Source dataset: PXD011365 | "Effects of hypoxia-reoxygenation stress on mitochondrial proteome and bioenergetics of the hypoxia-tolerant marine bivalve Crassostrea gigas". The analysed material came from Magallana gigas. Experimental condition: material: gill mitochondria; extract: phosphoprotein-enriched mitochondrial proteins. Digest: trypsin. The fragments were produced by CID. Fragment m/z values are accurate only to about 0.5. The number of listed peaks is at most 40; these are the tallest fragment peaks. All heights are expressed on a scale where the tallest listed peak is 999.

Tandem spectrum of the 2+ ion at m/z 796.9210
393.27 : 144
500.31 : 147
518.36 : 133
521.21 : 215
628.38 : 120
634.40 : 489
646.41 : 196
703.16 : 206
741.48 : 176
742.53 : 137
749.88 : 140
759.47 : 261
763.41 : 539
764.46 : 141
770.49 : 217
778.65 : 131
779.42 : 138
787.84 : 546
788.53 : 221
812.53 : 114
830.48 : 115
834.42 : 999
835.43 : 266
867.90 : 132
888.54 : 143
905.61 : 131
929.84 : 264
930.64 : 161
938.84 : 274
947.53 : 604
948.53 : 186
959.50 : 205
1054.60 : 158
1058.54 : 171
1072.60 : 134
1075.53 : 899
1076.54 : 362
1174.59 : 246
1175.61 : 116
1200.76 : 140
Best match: IGTFVQIAELQDMK [0.99]
Modifications: none
Formula: C71H117N17O22S
Calculated mass: 1591.8280 Da
Bond coverage: 8 of 13
Measured neutral mass: 1591.827 Da
Stretches of unproven order: I1-F4, D12-K14
Peak annotations: y3 = 393.27; y4 = 521.21; y5 = 634.40; y6 = 763.41; y7 = 834.42; y8 = 947.53; y9 = 1075.53; y10 = 1174.59; b5 = 518.36; b6 = 646.41; b7 = 759.47; b8 = 830.48; b9 = 959.50; b10 = 1072.60; b11 = 1200.76; y9-NH3 = 1058.54; b5-H2O = 500.31; b6-H2O = 628.38; b7-H2O = 741.48; b8-H2O = 812.53; b10-H2O = 1054.60; precursor-H2O++ = 787.84; y6 isotope = 764.46; y7 isotope = 835.43; y8 isotope = 948.53; y9 isotope = 1076.54; y10 isotope = 1175.61